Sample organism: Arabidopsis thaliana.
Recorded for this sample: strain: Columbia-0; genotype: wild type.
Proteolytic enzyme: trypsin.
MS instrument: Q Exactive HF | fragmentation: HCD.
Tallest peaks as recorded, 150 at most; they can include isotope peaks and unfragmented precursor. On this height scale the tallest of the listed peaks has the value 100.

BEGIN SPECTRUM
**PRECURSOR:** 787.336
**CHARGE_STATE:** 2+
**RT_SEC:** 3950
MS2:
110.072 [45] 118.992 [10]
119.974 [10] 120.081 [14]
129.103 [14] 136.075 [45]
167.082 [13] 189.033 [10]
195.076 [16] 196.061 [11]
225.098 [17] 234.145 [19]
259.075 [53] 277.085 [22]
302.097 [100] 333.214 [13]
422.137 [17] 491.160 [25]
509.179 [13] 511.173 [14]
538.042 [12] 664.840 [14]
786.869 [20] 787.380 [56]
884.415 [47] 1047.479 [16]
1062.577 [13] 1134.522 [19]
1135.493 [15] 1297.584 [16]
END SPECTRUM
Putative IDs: {"EM[Oxidation]YSYMEQYVSK": 0.90}
Modified residues: oxidation on M2
Calculated monoisotopic mass: 1572.6476 Da
Neutral mass: 1572.657 Da
Order not fixed by the main ion series: E1-M2, M6-Y9, S11-K12
Labelled peaks: 234.145 is y2 +SK, 333.214 is y3 +V, 884.415 is y7, 1047.479 is y8 +Y, 1134.522 is y9 +S, 1297.584 is y10 +Y, 277.085 is b2 +EM[Oxidation], 129.103 is y1-H2O, 259.075 is b2-H2O, 422.137 is b3-H2O, 136.075 is imm Y